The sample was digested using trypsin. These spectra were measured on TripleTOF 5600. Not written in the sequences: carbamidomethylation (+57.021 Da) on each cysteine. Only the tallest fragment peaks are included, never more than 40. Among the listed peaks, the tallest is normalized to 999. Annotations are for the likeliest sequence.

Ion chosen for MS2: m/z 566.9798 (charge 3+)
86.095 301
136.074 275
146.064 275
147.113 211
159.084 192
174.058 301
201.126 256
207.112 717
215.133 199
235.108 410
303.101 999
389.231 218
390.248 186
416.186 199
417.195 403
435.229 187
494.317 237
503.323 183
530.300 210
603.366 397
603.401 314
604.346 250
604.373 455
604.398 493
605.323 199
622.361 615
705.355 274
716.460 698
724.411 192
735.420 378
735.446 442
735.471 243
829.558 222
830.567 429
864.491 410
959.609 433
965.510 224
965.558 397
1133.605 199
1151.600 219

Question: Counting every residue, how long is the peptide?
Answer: 14 residues.

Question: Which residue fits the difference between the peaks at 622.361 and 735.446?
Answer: The difference is 113.085, which corresponds to leucine or isoleucine (L/I), residue mass 113.084.

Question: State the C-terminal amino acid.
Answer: Residue: lysine (K).

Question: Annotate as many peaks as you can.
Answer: y(1) +K at 147.113; y(5) at 622.361; y(6) +L at 735.446; y(7) +E at 864.491; y(9) +WT at 1151.600; b(2) +AY at 235.108; b(4) +LS at 435.229; y(5)-NH3 at 605.323; y(9)-H2O at 1133.605; y(12)-NH3^2+ at 724.411; b(5)-H2O at 530.300; a(2) at 207.112; immonium L/I at 86.095; immonium Y at 136.074

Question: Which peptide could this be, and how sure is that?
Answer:
1. AYLSIWTELQAYIK (almost certain, 99%)